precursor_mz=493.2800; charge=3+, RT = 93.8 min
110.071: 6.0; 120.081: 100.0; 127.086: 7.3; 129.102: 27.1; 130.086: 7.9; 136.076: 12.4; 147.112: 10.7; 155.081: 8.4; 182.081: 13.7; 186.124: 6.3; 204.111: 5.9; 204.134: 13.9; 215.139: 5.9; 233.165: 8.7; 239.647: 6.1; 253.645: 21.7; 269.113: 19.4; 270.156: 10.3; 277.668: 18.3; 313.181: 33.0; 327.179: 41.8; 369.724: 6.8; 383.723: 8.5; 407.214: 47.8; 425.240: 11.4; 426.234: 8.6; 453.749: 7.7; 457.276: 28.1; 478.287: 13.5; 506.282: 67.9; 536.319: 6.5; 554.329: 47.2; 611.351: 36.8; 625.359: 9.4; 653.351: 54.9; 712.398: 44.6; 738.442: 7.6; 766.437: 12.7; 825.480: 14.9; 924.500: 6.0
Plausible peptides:
#1 [Acetyl]-ARHVFLTGPPGVGK (secure)
Chemical formula: C68H108N20O17
Theoretical neutral mass: 1476.8201 Da
Error: -1.3 ppm
Share of listed intensity explained: 86%
Bond coverage: 10 of 13
Source protein: Cancer-related nucleoside-triphosphatase (NTPCR, Q9BSD7)
Neutral mass: 1476.818 Da
Order taken from the database: A1-R2, P10-V12
Labelled peaks: 147.112 -> y1, 204.134 -> y2, 457.276 -> y5, 554.329 -> y6, 277.668 -> y6(2+), 611.351 -> y7, 712.398 -> y8, 825.480 -> y9, 270.156 -> b2, 407.214 -> b3, 204.111 -> b3(2+), 506.282 -> b4, 253.645 -> b4(2+), 653.351 -> b5, 327.179 -> b5(2+), 766.437 -> b6, 383.723 -> b6(2+), 924.500 -> b8, 129.102 -> y1-18, 130.086 -> y1-17, 186.124 -> y2-18, 425.240 -> b7-18(2+), 453.749 -> b8-18(2+), 478.287 -> a4, 625.359 -> a5, 738.442 -> a6, 127.086 -> int. GP-28, 155.081 -> int. GP, 215.139 -> int. LT, 110.071 -> Imm-H, 120.081 -> Imm-F

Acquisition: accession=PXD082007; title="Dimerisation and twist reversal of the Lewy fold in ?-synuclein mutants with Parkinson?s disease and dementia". Source species: Homo sapiens. The sample: material: brain; extract: sarkosyl-insoluble fraction; method: label-free LC-MS/MS, Q Exactive Plus. Proteins were proteolysed with trypsin. MS2 fragmentation method: HCD.